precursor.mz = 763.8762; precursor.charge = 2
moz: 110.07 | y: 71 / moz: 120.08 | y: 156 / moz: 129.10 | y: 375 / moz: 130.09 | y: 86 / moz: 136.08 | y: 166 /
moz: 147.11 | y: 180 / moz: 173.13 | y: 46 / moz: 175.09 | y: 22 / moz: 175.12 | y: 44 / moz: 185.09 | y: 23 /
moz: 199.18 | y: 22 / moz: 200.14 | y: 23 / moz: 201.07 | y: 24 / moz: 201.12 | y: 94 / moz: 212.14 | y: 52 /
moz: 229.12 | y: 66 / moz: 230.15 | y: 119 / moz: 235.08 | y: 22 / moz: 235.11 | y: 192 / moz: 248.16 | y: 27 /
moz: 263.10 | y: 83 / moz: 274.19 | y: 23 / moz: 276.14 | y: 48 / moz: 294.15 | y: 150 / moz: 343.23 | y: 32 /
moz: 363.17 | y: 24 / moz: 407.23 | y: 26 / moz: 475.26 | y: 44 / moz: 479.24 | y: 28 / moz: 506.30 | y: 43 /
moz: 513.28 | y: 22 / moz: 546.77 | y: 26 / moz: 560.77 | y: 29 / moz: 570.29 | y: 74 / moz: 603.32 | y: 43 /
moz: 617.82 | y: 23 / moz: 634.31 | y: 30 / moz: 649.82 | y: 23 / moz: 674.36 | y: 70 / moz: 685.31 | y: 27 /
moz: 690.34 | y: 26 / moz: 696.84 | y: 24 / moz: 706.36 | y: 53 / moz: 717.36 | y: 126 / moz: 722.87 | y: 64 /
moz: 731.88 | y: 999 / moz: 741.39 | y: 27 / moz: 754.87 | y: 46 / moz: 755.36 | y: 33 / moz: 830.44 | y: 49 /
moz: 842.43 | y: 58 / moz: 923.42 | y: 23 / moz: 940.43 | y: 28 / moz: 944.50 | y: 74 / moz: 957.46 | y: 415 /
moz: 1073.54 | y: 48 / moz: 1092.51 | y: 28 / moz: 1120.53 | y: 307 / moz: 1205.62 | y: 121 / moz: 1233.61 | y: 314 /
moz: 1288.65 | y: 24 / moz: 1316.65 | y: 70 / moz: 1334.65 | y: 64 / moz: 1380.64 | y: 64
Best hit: DLAGRDLTDYLM(+15.99)K
ID confidence: 99%
Formula: C65H107N17O23S
Monoisotopic mass: 1525.7446 Da
Matched intensity: 73%
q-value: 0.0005
Measured neutral mass: 1525.738 Da
Peptide ends: one end was not made by the enzyme
Residues the ladder does not order: A3-R5, D6-L7
Interpreted peaks: {"147.11": "y1", "294.15": "y2", "407.23": "y3", "570.29": "y4", "685.31": "y5", "649.82": "y11 2+", "706.36": "y12 2+", "229.12": "b2", "513.28": "b5", "741.39": "b7", "842.43": "b8", "957.46": "b9", "479.24": "b9 2+", "1120.53": "b10", "560.77": "b10 2+", "1233.61": "b11", "1380.64": "b12", "129.10": "y1-H2O", "130.09": "y1-NH3", "230.15": "y2-CH4SO", "276.14": "y2-H2O", "343.23": "y3-CH4SO", "506.30": "y4-CH4SO", "674.36": "y12-CH4SO 2+", "940.43": "b9-NH3", "1316.65": "b12-CH4SO", "201.12": "a2", "1205.62": "a11", "731.88": "parent-CH4SO 2+", "754.87": "parent-H2O 2+", "755.36": "parent-NH3 2+", "136.08": "immonium Y"}

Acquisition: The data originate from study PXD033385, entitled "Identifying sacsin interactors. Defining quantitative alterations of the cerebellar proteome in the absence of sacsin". Species in the dataset: Homo sapiens and Mus musculus. Experimental condition: strain: C57BL/6; material: cerebellum; genotype: Sacs knockout; extract: whole tissue lysate (8 M urea); method: Orbitrap Exploris 480. Proteins were proteolysed with trypsin. The technique used to fragment the peptides was HCD.